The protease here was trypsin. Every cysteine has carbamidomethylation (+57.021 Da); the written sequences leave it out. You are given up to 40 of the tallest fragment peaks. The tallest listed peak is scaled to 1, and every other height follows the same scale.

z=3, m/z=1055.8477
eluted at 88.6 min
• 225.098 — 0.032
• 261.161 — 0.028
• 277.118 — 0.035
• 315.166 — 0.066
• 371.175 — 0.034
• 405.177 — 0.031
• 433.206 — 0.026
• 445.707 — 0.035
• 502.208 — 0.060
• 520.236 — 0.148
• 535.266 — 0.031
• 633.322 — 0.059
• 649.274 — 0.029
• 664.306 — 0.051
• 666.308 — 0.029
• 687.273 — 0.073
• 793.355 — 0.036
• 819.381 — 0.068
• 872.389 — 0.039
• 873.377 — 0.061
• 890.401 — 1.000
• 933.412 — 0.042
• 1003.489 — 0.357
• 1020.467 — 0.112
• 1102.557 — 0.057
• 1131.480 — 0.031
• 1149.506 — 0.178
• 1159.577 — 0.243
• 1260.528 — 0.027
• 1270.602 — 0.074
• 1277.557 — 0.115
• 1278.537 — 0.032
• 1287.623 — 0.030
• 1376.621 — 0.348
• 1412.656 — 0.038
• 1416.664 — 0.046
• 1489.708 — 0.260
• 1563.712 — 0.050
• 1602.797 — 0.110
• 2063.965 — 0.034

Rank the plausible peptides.
SHNYFGLNSEQVIIFEQGVLPCISNDGK
ID confidence: very high

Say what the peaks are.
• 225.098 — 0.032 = b2
• 261.161 — 0.028 = internal IF
• 277.118 — 0.035 = internal FE
• 315.166 — 0.066 = internal LNS
• 371.175 — 0.034 = internal LPC
• 405.177 — 0.031 = internal FEQ
• 433.206 — 0.026 = y4
• 445.707 — 0.035 = y8 2+
• 502.208 — 0.060 = b4
• 520.236 — 0.148 = y5
• 535.266 — 0.031 = ?
• 633.322 — 0.059 = y6
• 649.274 — 0.029 = b5
• 664.306 — 0.051 = ?
• 666.308 — 0.029 = ?
• 687.273 — 0.073 = internal PCISND
• 793.355 — 0.036 = y7
• 819.381 — 0.068 = b7
• 872.389 — 0.039 = y8-H2O
• 873.377 — 0.061 = y8-NH3
• 890.401 — 1.000 = y8
• 933.412 — 0.042 = b8
• 1003.489 — 0.357 = y9
• 1020.467 — 0.112 = b9
• 1102.557 — 0.057 = y10
• 1131.480 — 0.031 = b10-H2O
• 1149.506 — 0.178 = b10
• 1159.577 — 0.243 = y11
• 1260.528 — 0.027 = b11-NH3
• 1270.602 — 0.074 = y12-NH3
• 1277.557 — 0.115 = b11
• 1278.537 — 0.032 = ?
• 1287.623 — 0.030 = y12
• 1376.621 — 0.348 = b12
• 1412.656 — 0.038 = ?
• 1416.664 — 0.046 = y13
• 1489.708 — 0.260 = b13
• 1563.712 — 0.050 = ?
• 1602.797 — 0.110 = b14
• 2063.965 — 0.034 = b18

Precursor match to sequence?
The m/z should be 1055.8485 in theory, so the error is -0.8 ppm.

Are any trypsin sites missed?
Zero missed sites.